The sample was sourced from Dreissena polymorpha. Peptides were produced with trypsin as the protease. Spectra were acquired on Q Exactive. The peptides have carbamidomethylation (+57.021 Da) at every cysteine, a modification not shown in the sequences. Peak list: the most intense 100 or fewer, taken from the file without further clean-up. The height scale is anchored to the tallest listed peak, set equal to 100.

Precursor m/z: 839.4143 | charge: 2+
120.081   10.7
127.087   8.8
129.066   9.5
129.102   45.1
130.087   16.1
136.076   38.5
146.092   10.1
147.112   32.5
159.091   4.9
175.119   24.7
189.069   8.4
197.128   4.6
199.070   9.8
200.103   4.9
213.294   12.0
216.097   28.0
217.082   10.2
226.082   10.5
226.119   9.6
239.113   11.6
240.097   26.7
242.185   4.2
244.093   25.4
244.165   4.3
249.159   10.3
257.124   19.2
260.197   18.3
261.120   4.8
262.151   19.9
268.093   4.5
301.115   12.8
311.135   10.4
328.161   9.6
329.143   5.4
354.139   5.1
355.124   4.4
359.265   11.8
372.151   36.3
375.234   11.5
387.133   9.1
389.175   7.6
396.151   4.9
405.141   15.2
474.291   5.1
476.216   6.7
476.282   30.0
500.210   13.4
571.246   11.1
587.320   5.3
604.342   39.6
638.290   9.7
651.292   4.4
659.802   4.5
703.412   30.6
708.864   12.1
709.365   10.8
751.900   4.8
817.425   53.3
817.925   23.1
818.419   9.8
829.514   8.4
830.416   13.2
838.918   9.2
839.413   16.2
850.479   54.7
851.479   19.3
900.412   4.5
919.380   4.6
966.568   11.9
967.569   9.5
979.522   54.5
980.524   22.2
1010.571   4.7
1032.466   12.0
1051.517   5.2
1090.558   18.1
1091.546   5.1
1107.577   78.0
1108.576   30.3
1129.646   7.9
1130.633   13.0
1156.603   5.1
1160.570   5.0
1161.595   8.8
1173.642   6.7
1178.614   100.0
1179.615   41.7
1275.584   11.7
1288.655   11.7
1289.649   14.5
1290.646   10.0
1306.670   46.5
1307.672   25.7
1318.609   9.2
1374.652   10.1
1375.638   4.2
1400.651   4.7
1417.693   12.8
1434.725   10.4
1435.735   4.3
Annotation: y1 at 175.119, y2 at 262.151, y3 at 375.234, y4 at 476.282, y5 at 604.342, y6 at 703.412, y7 at 850.479, y8 at 979.522, y9 at 1107.577, y10 at 1178.614, y11 at 1306.670, y12 at 1434.725, b2 at 244.093, b3 at 372.151, b4 at 500.210, b5 at 571.246, y5-NH3 at 587.320, y9-NH3 at 1090.558, y10-NH3 at 1161.595, y11-H2O at 1288.655, y11-NH3 at 1289.649, y12-NH3 at 1417.693, y12-H2O++ at 708.864, b2-H2O at 226.082, b3-H2O at 354.139, b3-NH3 at 355.124, a2 at 216.097, precursor-H2O++ at 830.416, precursor++ at 839.413, internal-QA at 200.103, internal-QQ at 257.124, internal-AQE-H2O at 311.135, internal-QQA at 328.161, internal-AQE at 329.143, internal-AQEF at 476.216, Imm-F at 120.081, y12-H2O++ iso1 at 709.365, y7 iso1 at 851.479, y8 iso1 at 980.524, y9 iso1 at 1108.576, y10 iso1 at 1179.615, y11-NH3 iso1 at 1290.646, y11 iso1 at 1307.672, y12 iso1 at 1435.735
Peptide matches: {"NEQQAQEFVQTLSR": 0.99}
Molecular formula: C70H112N22O26 | Monoisotopic mass: 1676.8118 Da | Share of listed intensity explained: 61% | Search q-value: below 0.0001 | Source protein: Piwi (DPMN_150059, A0A9D4J1P3) | Position in protein: 570-583 | Organism: Dreissena polymorpha | Neutral mass: 1676.814 Da | Order taken from the database: N1-E2